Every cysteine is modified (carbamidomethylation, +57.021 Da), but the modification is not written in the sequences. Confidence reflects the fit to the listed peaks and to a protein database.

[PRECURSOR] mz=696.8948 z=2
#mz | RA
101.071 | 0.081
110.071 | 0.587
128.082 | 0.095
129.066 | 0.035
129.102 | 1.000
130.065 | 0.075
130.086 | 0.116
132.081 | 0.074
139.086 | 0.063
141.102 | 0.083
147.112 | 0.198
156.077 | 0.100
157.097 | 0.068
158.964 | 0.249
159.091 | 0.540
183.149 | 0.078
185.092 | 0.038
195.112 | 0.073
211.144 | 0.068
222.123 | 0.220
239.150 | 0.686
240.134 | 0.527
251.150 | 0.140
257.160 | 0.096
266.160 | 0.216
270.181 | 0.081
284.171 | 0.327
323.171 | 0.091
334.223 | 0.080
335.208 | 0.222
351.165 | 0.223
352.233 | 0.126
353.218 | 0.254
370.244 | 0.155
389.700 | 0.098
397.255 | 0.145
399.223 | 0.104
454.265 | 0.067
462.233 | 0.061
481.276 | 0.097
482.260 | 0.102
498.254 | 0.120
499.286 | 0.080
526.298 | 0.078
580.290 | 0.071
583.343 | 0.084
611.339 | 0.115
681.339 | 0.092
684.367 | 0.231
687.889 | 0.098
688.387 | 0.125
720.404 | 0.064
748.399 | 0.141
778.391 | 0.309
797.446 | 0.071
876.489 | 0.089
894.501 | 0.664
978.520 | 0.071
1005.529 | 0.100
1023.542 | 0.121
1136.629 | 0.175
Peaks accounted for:
147.112 y1+ +K
284.171 y2+ +H
397.255 y3+ +L
526.298 y4+ +E
684.367 y6+ +GT
797.446 y7+ +L
894.501 y8+ +P
1023.542 y9+ +E
1136.629 y10+ +L
257.160 b2+ +QK
370.244 b3+ +L
499.286 b4+ +E
129.102 y1-H2O+
130.086 y1-NH3+
266.160 y2-H2O+
876.489 y8-H2O+
1005.529 y9-H2O+
239.150 b2-H2O+
240.134 b2-NH3+
352.233 b3-H2O+
353.218 b3-NH3+
481.276 b4-H2O+
482.260 b4-NH3+
978.520 b9-H2O+
101.071 a1+
687.889 precursor-H2O++
688.387 precursor-NH3++
183.149 internal PL-CO
211.144 internal PL
251.150 internal LH
498.254 internal PLGTE
611.339 internal PLGTEL
110.071 imm(H)
Match: QKLEPLGTELHK [firm]
Mods: none; Chemical formula: C62H105N17O19; Calculated mass: 1391.7773 Da; Error: -1.6 ppm; Bonds covered: 9 of 11; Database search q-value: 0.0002; Protein match: Apolipoprotein A-I (Apoa1, P04639); Residues: 140-151; Measured neutral mass: 1391.775 Da; Stretches of unproven order: Q1-K2, G7-T8

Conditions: Organism: Rattus norvegicus. Conditions of this sample: method: nanoLC-MS/MS, data-dependent acquisition, label-free. For digestion, trypsin was used.